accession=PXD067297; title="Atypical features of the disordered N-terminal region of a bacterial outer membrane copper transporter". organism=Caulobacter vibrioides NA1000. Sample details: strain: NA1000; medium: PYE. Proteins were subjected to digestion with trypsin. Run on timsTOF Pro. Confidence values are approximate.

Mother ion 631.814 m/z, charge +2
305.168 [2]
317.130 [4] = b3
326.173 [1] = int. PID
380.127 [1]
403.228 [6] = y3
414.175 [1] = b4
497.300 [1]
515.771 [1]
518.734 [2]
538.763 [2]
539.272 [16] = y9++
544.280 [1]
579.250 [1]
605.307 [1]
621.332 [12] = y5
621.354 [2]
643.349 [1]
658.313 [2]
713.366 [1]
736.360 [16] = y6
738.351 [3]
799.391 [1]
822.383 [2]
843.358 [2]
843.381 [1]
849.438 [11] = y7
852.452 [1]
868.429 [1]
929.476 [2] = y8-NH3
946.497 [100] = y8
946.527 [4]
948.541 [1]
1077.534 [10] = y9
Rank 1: ANMPIDFAVER (firm)
Mods: none
Monoisotopic mass: 1261.6125 Da
Bond coverage: 6 of 10
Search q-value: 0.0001
Source protein: Metalloprotease MmpA (mmpA, Q9A710)
Organism: Caulobacter vibrioides
Order taken from the database: A1-N2, F7-A8, V9-R11